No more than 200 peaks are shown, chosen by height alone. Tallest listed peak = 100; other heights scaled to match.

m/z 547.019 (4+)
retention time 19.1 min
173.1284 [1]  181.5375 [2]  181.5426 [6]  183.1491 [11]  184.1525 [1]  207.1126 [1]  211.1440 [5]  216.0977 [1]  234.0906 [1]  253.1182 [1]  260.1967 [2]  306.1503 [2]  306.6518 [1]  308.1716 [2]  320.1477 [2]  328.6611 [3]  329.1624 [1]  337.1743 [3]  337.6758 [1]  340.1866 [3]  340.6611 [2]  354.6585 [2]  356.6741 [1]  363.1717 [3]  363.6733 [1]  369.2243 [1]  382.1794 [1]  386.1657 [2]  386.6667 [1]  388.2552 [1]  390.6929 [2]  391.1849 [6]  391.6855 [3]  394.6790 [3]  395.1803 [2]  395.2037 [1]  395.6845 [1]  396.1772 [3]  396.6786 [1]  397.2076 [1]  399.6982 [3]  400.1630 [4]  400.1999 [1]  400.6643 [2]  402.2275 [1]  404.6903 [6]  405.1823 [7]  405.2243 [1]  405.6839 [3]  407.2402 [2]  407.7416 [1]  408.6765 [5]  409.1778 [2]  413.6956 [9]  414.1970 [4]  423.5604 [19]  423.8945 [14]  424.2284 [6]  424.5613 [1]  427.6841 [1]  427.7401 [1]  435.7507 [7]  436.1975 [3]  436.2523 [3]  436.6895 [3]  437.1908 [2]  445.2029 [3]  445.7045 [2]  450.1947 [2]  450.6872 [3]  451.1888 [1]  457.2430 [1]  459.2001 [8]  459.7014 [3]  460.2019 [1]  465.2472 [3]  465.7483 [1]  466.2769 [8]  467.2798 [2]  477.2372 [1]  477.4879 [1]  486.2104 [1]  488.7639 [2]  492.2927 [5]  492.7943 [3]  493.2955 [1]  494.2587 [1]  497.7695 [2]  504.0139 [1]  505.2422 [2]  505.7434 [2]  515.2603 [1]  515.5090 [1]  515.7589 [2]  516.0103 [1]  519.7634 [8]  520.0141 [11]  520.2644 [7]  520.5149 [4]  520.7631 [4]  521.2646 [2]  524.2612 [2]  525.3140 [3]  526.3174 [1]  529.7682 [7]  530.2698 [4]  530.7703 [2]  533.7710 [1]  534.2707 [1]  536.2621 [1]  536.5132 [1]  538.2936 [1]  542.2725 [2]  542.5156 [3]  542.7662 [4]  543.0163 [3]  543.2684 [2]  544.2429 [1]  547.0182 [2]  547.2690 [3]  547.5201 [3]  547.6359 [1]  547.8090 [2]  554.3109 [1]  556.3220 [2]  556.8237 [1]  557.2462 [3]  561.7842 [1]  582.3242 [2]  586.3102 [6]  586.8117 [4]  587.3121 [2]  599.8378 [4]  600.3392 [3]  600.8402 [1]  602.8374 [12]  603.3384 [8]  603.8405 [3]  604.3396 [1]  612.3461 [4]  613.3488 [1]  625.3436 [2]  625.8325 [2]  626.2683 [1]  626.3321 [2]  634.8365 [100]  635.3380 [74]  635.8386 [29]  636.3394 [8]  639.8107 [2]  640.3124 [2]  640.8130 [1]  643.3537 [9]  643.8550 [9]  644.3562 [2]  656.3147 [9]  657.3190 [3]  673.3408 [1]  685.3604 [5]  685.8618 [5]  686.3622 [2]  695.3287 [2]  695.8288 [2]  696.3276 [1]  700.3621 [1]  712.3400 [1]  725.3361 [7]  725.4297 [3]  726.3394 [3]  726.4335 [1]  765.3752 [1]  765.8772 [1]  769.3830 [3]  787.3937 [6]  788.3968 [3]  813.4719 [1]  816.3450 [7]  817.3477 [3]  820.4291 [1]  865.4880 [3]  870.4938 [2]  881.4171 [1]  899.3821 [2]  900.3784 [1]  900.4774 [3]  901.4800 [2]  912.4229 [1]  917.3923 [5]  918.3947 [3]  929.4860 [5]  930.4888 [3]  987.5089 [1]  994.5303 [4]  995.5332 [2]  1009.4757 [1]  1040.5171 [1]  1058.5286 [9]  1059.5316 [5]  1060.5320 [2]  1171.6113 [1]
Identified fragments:
m/z 260.20: y2 +LK
m/z 388.26: y3 +Q
m/z 525.31: y4 +H
m/z 612.35: y5 +S
m/z 725.43: y6 +L
m/z 929.49: y8 +GM(+15.99)
m/z 465.25: y8^2
m/z 1058.53: y9 +E
m/z 529.77: y9^2
m/z 1171.61: y10 +I
m/z 586.31: y10^2
m/z 634.84: y11^2 +P
m/z 423.56: y11^3
m/z 685.36: y12^2 +T
m/z 457.24: y12^3
m/z 765.38: y13^2 +C(+57.02)
m/z 308.17: b3 +VAH
m/z 395.20: b4 +S
m/z 542.27: b5 +F
m/z 656.31: b6 +N
m/z 328.66: b6^2
m/z 816.35: b7 +C(+57.02)
m/z 408.68: b7^2
m/z 917.39: b8 +T
m/z 459.20: b8^2
m/z 865.49: y8-CH4SO
m/z 994.53: y9-CH4SO
m/z 1040.52: y9-H2O
m/z 497.77: y9-CH4SO^2
m/z 554.31: y10-CH4SO^2
m/z 602.84: y11-CH4SO^2
m/z 625.83: y11-H2O^2
m/z 524.26: b5-H2O
m/z 320.15: b6-NH3^2
m/z 400.16: b7-NH3^2
m/z 899.38: b8-H2O
m/z 450.19: b8-H2O^2
m/z 450.69: b8-NH3^2
m/z 542.52: p-H2O^4
m/z 542.77: p-NH3^4
m/z 547.02: p^4
m/z 183.15: internal PI-CO
m/z 211.14: internal PI
m/z 340.19: internal PIE
m/z 397.21: internal PIEG
m/z 405.18: internal GM(+15.99)LS
m/z 486.21: internal HSFN
m/z 544.24: internal PIEGM(+15.99)
m/z 184.15: internal PI-CO 13C
m/z 329.16: b6^2 13C
m/z 400.66: b7-NH3^2 13C
m/z 409.18: b7^2 13C
m/z 423.89: y11^3 13C
m/z 424.23: y11^3 13C2
m/z 424.56: y11^3 13C3
m/z 451.19: b8-NH3^2 13C
m/z 459.70: b8^2 13C
m/z 460.20: b8^2 13C2
m/z 465.75: y8^2 13C
m/z 526.32: y4 13C
m/z 530.27: y9^2 13C
m/z 530.77: y9^2 13C2
m/z 543.02: p-NH3^4 13C
m/z 543.27: p-NH3^4 13C2
m/z 547.27: p^4 13C
m/z 547.52: p^4 13C2
m/z 586.81: y10^2 13C
m/z 587.31: y10^2 13C2
m/z 603.34: y11-CH4SO^2 13C
m/z 603.84: y11-CH4SO^2 13C2
m/z 604.34: y11-CH4SO^2 13C3
m/z 613.35: y5 13C
m/z 626.33: y11-H2O^2 13C
m/z 635.34: y11^2 13C
m/z 635.84: y11^2 13C2
m/z 636.34: y11^2 13C3
m/z 657.32: b6 13C
m/z 685.86: y12^2 13C
m/z 686.36: y12^2 13C2
m/z 726.43: y6 13C
m/z 765.88: y13^2 13C
m/z 817.35: b7 13C
m/z 900.38: b8-H2O 13C
m/z 918.39: b8 13C
m/z 930.49: y8 13C
m/z 995.53: y9-CH4SO 13C
m/z 1059.53: y9 13C
m/z 1060.53: y9 13C2
Leading candidate: VAHSFNC(+57.02)TPIEGM(+15.99)LSHQLK (99%)
Mods: carbamidomethylation on C7 and oxidation on M13 | Molecular formula: C94H149N27O29S2 | Share of listed intensity explained: 64% | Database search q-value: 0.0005 | Source protein: Proliferation-associated protein 2G4 (PA2G4, Q9UQ80) | Precursor neutral mass: 2184.047 Da

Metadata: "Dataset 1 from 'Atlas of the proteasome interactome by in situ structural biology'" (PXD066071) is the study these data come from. This one is from Homo sapiens. The sample: treatment: in situ SDA crosslinking with UV; fraction: SEC fraction 7. The digest was prepared with trypsin. Instrument for these spectra: Orbitrap Eclipse.